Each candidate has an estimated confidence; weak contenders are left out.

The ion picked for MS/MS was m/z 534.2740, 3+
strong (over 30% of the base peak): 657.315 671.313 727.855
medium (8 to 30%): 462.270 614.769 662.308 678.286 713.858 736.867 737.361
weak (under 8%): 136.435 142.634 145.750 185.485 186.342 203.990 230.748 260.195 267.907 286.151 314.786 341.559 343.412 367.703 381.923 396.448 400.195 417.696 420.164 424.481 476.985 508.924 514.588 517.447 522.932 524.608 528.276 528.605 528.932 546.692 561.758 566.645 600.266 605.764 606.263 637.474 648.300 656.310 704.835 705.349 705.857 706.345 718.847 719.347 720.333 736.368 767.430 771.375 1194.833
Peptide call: RENYDRGYSSLLK
ID confidence: firm, 99%
Modifications: none
Theoretical neutral mass: 1599.8005 Da
Error: -0.2 ppm
Backbone bonds with an ion: 7 of 12
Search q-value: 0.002
From protein: Probable ATP-dependent RNA helicase DDX5 (DDX5, P17844)
Protein positions: 511-523
Order taken from the database: R1-E2, Y4-D5, G7-S10
Fragment assignments: y(2) 260.195, y(7) 767.430, y(8)^2+ 462.270, b(2) 286.151, b(3) 400.195, b(5) 678.286, b(6)^2+ 417.696, b(10)^2+ 614.769, b(11)^2+ 671.313, b(12)^2+ 727.855, y(12)-18^2+ 713.858, b(10)-18^2+ 605.764, b(10)-17^2+ 606.263, b(11)-18^2+ 662.308, b(12)-18^2+ 718.847, b(12)-17^2+ 719.347, prec-18^3+ 528.276

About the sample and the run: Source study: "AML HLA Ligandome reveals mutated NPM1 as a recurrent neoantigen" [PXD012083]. Organism: Homo sapiens. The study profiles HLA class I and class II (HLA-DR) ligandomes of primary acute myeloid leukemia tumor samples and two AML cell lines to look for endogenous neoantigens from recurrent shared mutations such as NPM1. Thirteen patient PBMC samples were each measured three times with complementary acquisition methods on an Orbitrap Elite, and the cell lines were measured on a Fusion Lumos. Sample details: material: peripheral blood mononuclear cells; clinical group: acute myeloid leukemia; extract: HLA-bound peptides (immunoprecipitation). Note that the peptides were measured with no protease digestion. Dissociation method: CID.